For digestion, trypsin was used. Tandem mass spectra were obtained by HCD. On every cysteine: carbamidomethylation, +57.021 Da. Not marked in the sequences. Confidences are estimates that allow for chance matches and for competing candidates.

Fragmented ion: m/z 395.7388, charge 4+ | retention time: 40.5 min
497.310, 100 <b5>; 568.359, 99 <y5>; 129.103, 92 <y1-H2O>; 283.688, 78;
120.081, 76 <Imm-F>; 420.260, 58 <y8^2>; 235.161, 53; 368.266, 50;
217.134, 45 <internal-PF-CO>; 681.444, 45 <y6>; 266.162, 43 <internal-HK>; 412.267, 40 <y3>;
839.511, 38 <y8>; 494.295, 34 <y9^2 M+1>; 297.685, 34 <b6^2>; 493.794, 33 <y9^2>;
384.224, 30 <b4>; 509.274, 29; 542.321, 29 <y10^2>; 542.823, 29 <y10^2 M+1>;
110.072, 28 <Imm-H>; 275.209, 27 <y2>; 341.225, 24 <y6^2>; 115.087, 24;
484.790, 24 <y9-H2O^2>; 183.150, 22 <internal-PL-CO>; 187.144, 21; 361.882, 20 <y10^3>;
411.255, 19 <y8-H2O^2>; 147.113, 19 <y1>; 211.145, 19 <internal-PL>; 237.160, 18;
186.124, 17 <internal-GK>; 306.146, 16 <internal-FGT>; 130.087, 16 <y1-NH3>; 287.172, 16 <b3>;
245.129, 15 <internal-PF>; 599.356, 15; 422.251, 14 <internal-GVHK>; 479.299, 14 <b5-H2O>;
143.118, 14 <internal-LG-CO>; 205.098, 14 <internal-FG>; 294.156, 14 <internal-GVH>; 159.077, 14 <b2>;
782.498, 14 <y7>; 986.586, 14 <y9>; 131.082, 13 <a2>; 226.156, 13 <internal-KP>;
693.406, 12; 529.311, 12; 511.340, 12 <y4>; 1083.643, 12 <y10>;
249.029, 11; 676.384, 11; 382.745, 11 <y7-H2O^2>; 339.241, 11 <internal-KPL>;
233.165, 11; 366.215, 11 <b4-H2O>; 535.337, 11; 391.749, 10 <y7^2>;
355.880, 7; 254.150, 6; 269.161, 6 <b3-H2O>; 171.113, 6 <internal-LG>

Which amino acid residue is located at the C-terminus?
K, lysine.

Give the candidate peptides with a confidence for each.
{"TGKPLPFGTLGVHKK": "99%"}

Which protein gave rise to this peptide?
DNA ligase 3 (LIG3, P49916), residues 568 to 582.

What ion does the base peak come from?
The peak at m/z 497.310 is b5: the first 5 residues (TGKPL), charge 1+.